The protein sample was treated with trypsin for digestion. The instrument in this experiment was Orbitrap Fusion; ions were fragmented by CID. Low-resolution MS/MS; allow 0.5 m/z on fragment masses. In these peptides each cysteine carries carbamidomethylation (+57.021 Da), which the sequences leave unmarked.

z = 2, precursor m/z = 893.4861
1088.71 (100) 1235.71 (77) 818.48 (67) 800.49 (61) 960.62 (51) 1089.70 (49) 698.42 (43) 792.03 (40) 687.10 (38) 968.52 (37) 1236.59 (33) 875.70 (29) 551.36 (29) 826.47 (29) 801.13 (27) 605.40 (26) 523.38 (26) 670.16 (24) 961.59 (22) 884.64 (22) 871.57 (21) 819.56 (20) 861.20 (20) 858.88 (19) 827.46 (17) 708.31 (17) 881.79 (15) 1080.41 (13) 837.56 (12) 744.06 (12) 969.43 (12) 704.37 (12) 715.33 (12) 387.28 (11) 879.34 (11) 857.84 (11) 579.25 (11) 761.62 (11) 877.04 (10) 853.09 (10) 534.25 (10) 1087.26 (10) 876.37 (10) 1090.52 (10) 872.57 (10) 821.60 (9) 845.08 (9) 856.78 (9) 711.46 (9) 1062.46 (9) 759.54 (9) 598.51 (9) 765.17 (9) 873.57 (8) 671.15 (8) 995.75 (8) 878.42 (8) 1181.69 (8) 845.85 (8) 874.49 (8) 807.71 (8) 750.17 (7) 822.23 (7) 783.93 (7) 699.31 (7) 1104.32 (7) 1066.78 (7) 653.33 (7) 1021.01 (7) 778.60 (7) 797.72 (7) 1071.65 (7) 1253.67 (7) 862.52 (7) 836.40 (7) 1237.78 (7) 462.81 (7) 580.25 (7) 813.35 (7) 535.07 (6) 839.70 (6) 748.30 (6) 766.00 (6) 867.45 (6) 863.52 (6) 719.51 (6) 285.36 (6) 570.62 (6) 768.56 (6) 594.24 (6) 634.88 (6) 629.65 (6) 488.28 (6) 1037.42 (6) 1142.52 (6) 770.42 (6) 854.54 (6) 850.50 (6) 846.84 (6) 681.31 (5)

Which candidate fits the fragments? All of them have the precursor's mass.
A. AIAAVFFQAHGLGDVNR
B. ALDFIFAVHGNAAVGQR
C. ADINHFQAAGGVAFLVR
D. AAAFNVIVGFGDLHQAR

Option C. Matched b and y ions: 7 for A, 8 for B, 18 for C and 4 for D.

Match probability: 99%
What each peak is: {"387.28": "y3", "523.38": "a5", "534.25": "b5-NH3", "551.36": "b5", "605.40": "y5", "681.31": "b6-NH3", "687.10": "y13 2+", "698.42": "b6", "699.31": "b6 isotope", "704.37": "y6", "744.06": "y14 2+", "761.62": "y7", "800.49": "y15 2+", "818.48": "y8", "819.56": "y8 isotope", "826.47": "b7", "827.46": "b7 isotope", "884.64": "parent-H2O 2+", "960.62": "y10", "961.59": "y10 isotope", "968.52": "b9", "969.43": "b9 isotope", "1071.65": "y11-NH3", "1088.71": "y11", "1089.70": "y11 isotope", "1181.69": "b12", "1235.71": "y12", "1236.59": "y12 isotope"}